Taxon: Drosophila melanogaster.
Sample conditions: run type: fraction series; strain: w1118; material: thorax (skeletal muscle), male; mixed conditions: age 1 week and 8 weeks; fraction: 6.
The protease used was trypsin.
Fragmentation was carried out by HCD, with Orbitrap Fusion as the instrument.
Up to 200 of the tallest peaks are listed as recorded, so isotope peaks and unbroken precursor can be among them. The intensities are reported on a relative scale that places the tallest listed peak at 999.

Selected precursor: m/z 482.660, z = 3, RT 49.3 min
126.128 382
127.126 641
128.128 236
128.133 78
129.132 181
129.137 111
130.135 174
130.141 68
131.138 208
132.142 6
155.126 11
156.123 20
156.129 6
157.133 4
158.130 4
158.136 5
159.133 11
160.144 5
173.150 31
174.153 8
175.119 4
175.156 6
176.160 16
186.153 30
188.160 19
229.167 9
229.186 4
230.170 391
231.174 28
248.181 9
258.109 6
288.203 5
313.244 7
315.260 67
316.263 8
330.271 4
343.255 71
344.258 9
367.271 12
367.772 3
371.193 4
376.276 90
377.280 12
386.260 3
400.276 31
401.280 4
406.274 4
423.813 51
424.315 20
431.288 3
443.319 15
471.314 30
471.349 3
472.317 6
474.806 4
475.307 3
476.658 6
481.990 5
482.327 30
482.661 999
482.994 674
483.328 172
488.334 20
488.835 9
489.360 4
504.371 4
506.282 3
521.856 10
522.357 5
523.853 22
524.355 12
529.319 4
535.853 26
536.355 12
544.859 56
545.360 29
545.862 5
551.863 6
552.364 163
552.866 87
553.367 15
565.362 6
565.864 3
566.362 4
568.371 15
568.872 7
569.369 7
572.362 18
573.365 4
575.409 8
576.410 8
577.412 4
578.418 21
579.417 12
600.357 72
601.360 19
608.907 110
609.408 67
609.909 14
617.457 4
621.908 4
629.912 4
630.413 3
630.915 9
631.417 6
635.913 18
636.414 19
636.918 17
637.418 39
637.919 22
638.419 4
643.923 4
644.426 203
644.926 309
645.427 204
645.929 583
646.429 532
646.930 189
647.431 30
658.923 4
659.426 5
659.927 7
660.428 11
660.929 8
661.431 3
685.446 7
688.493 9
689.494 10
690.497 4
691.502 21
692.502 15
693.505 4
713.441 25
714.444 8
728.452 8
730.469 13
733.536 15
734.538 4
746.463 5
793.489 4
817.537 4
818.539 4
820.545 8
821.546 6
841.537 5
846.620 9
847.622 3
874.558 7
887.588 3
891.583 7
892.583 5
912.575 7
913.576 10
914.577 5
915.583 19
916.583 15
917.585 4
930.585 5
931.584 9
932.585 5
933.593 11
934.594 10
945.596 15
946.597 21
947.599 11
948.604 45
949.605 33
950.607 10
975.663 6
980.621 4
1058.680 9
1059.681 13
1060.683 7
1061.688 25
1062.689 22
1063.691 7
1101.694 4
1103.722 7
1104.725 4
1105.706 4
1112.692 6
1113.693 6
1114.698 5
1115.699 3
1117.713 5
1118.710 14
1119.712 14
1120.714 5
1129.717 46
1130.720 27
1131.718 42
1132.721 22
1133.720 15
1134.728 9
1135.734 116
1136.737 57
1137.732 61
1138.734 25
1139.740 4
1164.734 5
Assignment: [+229.1629]-LGAELK[+229.1629]K[+229.1629], confident
Modifications: a TMT 6/10/11-plex tag on the N-terminus, a TMT 6/10/11-plex tag on K6 and a TMT 6/10/11-plex tag on K7
Backbone bonds with an ion: 6 of 6
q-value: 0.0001
Source protein: Adenylate kinase 2 (Ak2, Q9U915)
Interpreted peaks: 376.276: y1, 733.536: y2, 367.271: y2^2, 846.620: y3, 423.813: y3^2, 975.663: y4, 488.334: y4^2, 523.853: y5^2, 1103.722: y6, 552.364: y6^2, 343.255: b1, 400.276: b2, 471.314: b3, 600.357: b4, 713.441: b5, 535.853: b6^2, 315.260: a1, 443.319: a3, 572.362: a4, 685.446: a5, 476.658: precursor-H2O^3, 482.661: precursor^3, 258.109: GAE internal, 371.193: GAEL internal, 230.170: cleaved tag, 126.128: reporter ion, 127.126: reporter ion, 128.128: reporter ion, 128.133: reporter ion, 129.132: reporter ion, 129.137: reporter ion, 130.135: reporter ion, 130.141: reporter ion, 131.138: reporter ion, 132.142: reporter ion M+1, 231.174: cleaved tag M+1, 316.263: a1 M+1, 344.258: b1 M+1, 367.772: y2^2 M+1, 377.280: y1 M+1, 401.280: b2 M+1, 424.315: y3^2 M+1, 472.317: b3 M+1, 482.994: precursor^3 M+1, 483.328: precursor^3 M+2, 488.835: y4^2 M+1, 524.355: y5^2 M+1, 536.355: b6^2 M+1, 552.866: y6^2 M+1, 553.367: y6^2 M+2, 573.365: a4 M+1, 601.360: b4 M+1, 714.444: b5 M+1, 734.538: y2 M+1, 847.622: y3 M+1, 1104.725: y6 M+1